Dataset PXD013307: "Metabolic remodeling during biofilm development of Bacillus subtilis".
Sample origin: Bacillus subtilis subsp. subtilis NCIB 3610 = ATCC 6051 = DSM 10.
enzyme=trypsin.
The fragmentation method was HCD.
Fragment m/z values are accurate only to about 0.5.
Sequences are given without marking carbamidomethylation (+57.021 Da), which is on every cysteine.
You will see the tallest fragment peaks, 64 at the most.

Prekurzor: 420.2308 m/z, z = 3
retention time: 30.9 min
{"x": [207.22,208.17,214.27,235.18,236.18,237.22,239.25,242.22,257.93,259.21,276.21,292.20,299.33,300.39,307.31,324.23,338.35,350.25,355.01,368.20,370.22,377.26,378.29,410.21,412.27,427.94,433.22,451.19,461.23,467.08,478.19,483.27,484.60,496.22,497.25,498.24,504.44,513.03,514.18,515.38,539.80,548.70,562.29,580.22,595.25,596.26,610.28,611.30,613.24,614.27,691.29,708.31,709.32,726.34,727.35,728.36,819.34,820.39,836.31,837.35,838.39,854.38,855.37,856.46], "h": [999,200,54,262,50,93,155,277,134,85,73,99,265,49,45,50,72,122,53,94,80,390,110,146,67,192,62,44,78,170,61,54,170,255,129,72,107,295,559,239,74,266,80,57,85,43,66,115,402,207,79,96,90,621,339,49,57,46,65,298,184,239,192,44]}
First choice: YAGLQLVHTEK (prob. 0.99)
Monoisotopic mass: 1257.6717 Da
Precursor mass error: -0.9 ppm
Cleavages seen: 8 of 10
Organism: Bacillus subtilis
Fragment annotation: 235.18: b(2), 276.21: y(2), 292.20: b(3), 307.31: y(5) 2+, 377.26: y(3), 378.29: y(3) iso1, 427.94: y(7) 2+, 496.22: y(4)-H2O, 513.03: y(9) 2+, 514.18: y(4), 595.25: y(5)-H2O, 613.24: y(5), 614.27: y(5) iso1, 708.31: y(6)-H2O, 726.34: y(6), 727.35: y(6) iso1, 837.35: y(7)-NH3, 838.39: y(7)-NH3 iso1, 854.38: y(7)